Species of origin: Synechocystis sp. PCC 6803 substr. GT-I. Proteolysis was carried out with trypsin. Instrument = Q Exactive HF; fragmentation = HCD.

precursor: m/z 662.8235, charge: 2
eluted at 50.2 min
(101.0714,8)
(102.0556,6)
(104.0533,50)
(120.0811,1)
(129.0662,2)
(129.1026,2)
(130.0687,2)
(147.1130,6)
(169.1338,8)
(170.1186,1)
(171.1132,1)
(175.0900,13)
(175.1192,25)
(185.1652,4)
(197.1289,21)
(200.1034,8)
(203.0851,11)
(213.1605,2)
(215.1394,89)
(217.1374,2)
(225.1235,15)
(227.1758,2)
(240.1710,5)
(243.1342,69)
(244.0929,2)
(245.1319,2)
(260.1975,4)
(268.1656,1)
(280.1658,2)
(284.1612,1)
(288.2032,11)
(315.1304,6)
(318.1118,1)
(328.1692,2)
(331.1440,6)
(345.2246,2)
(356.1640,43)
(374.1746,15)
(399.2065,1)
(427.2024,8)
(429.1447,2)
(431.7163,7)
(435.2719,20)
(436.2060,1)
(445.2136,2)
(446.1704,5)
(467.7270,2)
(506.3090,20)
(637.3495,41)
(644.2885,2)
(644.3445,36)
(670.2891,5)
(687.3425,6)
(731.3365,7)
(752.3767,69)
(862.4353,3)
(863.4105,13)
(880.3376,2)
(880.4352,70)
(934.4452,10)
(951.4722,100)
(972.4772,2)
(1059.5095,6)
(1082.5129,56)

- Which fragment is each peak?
  - 175.1192: y1 +R
- 288.2032: y2 +I
- 435.2719: y3 +F
- 506.3090: y4 +A
- 637.3495: y5 +M
- 752.3767: y6 +D
- 880.4352: y7 +Q
- 951.4722: y8 +A
- 1082.5129: y9 +M
- 243.1342: b2 +EL
- 374.1746: b3 +M
- 445.2136: b4 +A
- 863.4105: y7-NH3
- 431.7163: y7-H2O(2+)
- 934.4452: y8-NH3
- 467.7270: y8-NH3(2+)
- 225.1235: b2-H2O
- 356.1640: b3-H2O
- 427.2024: b4-H2O
- 670.2891: b6-H2O
- 102.0556: a1
- 215.1394: a2
- 175.0900: internal-MA-CO
- 200.1034: internal-AQ
- 203.0851: internal-MA
- 217.1374: internal-LM-CO
- 244.0929: internal-QD
- 245.1319: internal-LM
- 315.1304: internal-AQD
- 318.1118: internal-DMA
- 331.1440: internal-MAQ
- 446.1704: internal-MAQD
- 101.0714: imm. Q
- 104.0533: imm. M
- 120.0811: imm. F

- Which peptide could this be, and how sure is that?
  ELMAQDMAFIR (0.99)

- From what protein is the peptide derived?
  GDP-mannose 4,6-dehydratase (rfbD, P72586), residues 344 to 354.

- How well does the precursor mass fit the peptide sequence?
  Computed m/z 662.8230, giving +0.7 ppm error.

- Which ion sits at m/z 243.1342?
  The peak at m/z 243.1342 is b2: the first 2 residues (EL), charge 1+.